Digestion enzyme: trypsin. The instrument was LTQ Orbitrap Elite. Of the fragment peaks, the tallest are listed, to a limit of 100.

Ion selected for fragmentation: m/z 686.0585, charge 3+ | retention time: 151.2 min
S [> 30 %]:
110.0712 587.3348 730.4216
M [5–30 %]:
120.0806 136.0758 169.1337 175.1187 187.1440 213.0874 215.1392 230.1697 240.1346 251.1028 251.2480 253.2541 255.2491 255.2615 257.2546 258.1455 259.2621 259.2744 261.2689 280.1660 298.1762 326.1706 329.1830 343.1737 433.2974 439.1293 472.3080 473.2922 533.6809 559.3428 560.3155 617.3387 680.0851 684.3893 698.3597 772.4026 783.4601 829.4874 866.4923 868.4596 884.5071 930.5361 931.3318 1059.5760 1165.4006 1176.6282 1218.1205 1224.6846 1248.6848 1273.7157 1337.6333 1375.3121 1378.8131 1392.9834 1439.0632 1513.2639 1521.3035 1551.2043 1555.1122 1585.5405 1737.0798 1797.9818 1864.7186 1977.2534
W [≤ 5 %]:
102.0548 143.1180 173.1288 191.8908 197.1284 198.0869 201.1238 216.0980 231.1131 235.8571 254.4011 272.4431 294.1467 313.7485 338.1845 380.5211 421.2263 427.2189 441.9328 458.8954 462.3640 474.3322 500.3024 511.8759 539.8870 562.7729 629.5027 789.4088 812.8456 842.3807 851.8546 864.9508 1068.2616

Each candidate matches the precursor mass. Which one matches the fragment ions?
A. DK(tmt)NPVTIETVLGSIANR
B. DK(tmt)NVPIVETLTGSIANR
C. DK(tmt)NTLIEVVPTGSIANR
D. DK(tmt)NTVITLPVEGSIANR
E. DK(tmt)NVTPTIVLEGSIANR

Result: A, DK(tmt)NPVTIETVLGSIANR. For the b and y ions, the match counts are 13 for A, 8 for B, 6 for C, 6 for D and 6 for E.

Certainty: near certain
Fragment assignments: [(102.0548, "immonium E"), (175.1187, "y1"), (230.1697, "cleaved tag"), (240.1346, "internal LGS-H2O"), (258.1455, "internal LGS"), (280.1660, "internal PVT-H2O"), (298.1762, "internal PVT"), (329.1830, "internal GSIA"), (343.1737, "y3-NH3"), (473.2922, "b2"), (559.3428, "a3"), (560.3155, "y5"), (587.3348, "b3"), (617.3387, "y6"), (684.3893, "b4"), (730.4216, "y7"), (783.4601, "b5"), (829.4874, "y8"), (866.4923, "b6-H2O"), (884.5071, "b6"), (930.5361, "y9"), (1059.5760, "y10"), (1273.7157, "y12")]